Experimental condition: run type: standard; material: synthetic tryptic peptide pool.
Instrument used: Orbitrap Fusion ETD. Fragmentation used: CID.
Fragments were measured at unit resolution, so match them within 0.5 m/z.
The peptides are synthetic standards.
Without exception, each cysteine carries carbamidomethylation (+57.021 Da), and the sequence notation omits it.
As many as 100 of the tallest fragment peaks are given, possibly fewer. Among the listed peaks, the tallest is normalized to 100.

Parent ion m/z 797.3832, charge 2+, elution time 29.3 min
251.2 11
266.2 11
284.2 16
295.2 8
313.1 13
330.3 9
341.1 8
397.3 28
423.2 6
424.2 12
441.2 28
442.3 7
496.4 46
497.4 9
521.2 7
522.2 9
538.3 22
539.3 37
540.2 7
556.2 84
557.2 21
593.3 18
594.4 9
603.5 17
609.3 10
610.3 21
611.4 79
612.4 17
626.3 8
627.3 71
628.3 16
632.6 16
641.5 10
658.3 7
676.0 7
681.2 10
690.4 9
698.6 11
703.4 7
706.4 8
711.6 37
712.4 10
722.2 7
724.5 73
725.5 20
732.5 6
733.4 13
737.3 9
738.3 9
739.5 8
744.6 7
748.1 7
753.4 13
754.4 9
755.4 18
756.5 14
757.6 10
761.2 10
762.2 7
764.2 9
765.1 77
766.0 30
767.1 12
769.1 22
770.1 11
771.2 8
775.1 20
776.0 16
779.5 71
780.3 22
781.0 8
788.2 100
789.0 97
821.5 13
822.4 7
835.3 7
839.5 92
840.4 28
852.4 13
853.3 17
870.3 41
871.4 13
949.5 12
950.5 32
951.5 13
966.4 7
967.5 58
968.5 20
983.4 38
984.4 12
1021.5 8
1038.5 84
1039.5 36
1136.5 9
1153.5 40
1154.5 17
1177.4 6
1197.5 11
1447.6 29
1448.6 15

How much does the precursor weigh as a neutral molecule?
That works out to 1592.752 Da: (m/z − 1.00728) × 2.

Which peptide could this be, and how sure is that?
[Gln->pyro-Glu]-QSNQDAQDIDVLHK
Chance of being right: 99%
Runners-up: none close

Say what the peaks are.
266.2 = y2-H2O | 284.2 = y2 | 295.2 = b3-H2O | 313.1 = b3 | 397.3 = y3 | 423.2 = b4-H2O | 424.2 = b4-NH3 | 441.2 = b4 | 442.3 = b4+i | 496.4 = y4 | 497.4 = y4+i | 538.3 = b5-H2O | 539.3 = b5-NH3 | 540.2 = b5-NH3+i | 556.2 = b5 | 557.2 = b5+i | 593.3 = y5-H2O | 594.4 = y5-H2O+i | 609.3 = b6-H2O | 610.3 = b6-NH3 | 611.4 = y5 | 612.4 = y5+i | 627.3 = b6 | 628.3 = b6+i | 641.5 = y11²⁺ | 698.6 = y12²⁺ | 706.4 = y6-H2O | 724.5 = y6 | 725.5 = y6+i | 737.3 = b7-H2O | 755.4 = b7 | 788.2 = prec-H2O²⁺ | 821.5 = y7-H2O | 839.5 = y7 | 840.4 = y7+i | 852.4 = b8-H2O | 853.3 = b8-NH3 | 870.3 = b8 | 871.4 = b8+i | 949.5 = y8-H2O | 966.4 = b9-NH3 | 967.5 = y8 | 968.5 = y8+i | 983.4 = b9 | 984.4 = b9+i | 1021.5 = y9-NH3 | 1038.5 = y9 | 1039.5 = y9+i | 1153.5 = y10 | 1154.5 = y10+i | 1197.5 = b11 | 1447.6 = b13 | 1448.6 = b13+i